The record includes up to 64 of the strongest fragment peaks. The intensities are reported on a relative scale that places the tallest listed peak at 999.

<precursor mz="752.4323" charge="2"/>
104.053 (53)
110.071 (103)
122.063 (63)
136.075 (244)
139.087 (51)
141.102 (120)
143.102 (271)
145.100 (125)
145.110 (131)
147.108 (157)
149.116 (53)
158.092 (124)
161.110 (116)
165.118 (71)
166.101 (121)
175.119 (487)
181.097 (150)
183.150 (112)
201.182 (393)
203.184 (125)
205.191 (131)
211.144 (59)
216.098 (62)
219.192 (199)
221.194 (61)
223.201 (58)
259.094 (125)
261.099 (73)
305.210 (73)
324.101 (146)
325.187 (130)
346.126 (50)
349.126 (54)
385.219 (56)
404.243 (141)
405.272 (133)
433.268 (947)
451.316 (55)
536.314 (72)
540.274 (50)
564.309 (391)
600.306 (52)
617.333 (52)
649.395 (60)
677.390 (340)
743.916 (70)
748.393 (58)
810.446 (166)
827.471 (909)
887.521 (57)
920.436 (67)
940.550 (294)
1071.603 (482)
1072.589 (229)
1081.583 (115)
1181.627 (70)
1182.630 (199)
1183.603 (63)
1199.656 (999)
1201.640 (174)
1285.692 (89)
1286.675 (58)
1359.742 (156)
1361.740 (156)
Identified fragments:
104.053	Imm-M
158.092	y1-NH3
175.119	y1
183.150	internal-LP-CO
211.144	internal-LP
216.098	internal-NT
305.210	intact tag
325.187	internal-PLN
385.219	y3-NH3
405.272	a1
433.268	b1
536.314	a2
540.274	internal-PLNTN
564.309	b2
600.306	y5-NH3
617.333	y5
649.395	a3
677.390	b3
743.916	parent-NH3^2
810.446	y7-NH3
827.471	y7
887.521	b5
940.550	y8
1071.603	y9
Ranking:
#1 [+304.2054]-QMLPLNTNIR, 99%
Chemical formula: C58[13C]7H114N19[15N]O18S | Monoisotopic mass: 1502.8546 Da | Backbone bonds with an ion: 5 of 9 | Neutral mass: 1502.850 Da | Stretches of unproven order: P4-L5, N6-I9

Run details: enzyme=trypsin. Acquired on Q Exactive.